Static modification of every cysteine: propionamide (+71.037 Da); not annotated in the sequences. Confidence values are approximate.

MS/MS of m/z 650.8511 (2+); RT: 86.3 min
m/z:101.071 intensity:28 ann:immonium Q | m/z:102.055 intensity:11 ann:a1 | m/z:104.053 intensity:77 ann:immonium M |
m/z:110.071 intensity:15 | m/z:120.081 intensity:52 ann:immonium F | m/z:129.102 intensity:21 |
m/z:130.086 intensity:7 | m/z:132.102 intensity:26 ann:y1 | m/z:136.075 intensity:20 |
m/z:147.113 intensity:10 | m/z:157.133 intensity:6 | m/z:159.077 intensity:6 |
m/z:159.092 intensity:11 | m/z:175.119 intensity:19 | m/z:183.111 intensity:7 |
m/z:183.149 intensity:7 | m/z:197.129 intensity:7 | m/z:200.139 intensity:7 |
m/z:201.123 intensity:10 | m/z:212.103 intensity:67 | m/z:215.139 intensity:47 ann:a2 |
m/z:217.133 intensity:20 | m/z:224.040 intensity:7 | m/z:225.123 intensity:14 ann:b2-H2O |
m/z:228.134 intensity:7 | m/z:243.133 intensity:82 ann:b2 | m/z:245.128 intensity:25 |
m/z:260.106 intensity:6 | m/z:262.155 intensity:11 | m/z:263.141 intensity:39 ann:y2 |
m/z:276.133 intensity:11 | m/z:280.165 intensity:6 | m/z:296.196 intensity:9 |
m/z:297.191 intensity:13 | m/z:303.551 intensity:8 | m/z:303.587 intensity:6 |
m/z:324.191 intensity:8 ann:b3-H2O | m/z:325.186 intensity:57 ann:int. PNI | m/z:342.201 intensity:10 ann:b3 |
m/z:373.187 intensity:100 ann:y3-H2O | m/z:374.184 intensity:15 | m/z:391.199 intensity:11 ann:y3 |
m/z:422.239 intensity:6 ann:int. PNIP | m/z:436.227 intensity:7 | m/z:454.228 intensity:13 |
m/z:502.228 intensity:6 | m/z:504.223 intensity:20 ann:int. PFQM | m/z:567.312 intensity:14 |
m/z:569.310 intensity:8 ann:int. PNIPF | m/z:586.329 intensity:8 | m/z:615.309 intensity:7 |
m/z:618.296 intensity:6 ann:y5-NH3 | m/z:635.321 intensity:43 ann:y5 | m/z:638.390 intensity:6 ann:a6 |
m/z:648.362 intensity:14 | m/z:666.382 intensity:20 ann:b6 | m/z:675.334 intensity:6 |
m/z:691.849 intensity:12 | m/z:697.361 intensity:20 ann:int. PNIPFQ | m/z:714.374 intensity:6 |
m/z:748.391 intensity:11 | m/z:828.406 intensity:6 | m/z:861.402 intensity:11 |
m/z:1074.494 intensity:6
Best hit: ELVPNIPFQML [99%]
Modifications: none
Formula: C61H97N13O16S
Precursor error: -1.6 ppm
Share of listed intensity explained: 58%
Protein match: Pyruvate carboxylase, mitochondrial (PC, Q29RK2)
Protein positions: 632-642
Measured neutral mass: 1299.688 Da
Cleavage: one end was not made by the enzyme

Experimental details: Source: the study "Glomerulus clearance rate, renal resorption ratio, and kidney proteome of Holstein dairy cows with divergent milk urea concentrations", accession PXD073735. The specimen is from Bos taurus. The sample: strain: German Holstein; material: kidney cortex and medulla; medium: total mixed ration, 15% crude protein. The peptides result from digestion with trypsin. Acquired on Q Exactive HF.